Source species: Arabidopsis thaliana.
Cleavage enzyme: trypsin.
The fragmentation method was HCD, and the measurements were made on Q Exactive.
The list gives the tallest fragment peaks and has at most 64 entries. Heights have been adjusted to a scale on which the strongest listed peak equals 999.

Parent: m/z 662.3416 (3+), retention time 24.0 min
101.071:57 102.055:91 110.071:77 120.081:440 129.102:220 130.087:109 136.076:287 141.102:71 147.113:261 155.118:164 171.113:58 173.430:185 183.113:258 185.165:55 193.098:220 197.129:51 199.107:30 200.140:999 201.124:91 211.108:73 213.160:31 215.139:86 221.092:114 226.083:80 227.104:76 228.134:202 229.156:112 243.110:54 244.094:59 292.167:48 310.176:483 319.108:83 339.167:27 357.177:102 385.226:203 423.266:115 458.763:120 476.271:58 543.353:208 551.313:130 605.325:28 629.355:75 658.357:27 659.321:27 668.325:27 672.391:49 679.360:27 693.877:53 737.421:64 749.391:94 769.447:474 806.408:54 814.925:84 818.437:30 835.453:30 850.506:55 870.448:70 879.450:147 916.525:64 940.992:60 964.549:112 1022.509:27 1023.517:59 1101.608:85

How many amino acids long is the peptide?
Residue count: 17.

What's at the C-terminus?
That is lysine (K).

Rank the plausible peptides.
NLENQEGVHNLSNIIYK (0.99)

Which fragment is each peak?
[(101.07, "Q immonium"), (102.06, "E immonium"), (110.07, "H immonium"), (129.10, "y1-H2O"), (130.09, "y1-NH3"), (136.08, "Y immonium"), (147.11, "y1"), (183.11, "int(LS-H2O)"), (200.14, "a2"), (201.12, "int(LS)"), (211.11, "b2-NH3"), (226.08, "int(EN-H2O)"), (228.13, "b2"), (243.11, "int(NQ)"), (244.09, "int(EN)"), (292.17, "y2-H2O"), (310.18, "y2"), (339.17, "b3-H2O"), (357.18, "b3"), (423.27, "y3"), (551.31, "y9++"), (629.36, "y11++"), (659.32, "b12-H2O++"), (668.33, "b12++"), (693.88, "y12++"), (737.42, "y6"), (749.39, "y13-NH3++"), (806.41, "y14-NH3++"), (814.93, "y14++"), (850.51, "y7"), (870.45, "y15-H2O++"), (879.45, "y15++"), (964.55, "y8"), (1101.61, "y9")]

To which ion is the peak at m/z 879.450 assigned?
What appears at m/z 879.450 is y15++, namely the last 15 residues (ENQEGVHNLSNIIYK), charge 2+.

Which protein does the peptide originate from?
NADP-dependent alkenal double bond reductase P2 (P2, Q39173), residues 259 to 275; the same sequence is also encoded elsewhere (other genes: 9).

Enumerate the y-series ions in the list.
y1, y2, y3, y6, y7, y8, y9, y11, y12, y14 and y15.

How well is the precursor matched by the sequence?
The error is +0.8 ppm relative to the theoretical m/z of 662.3411.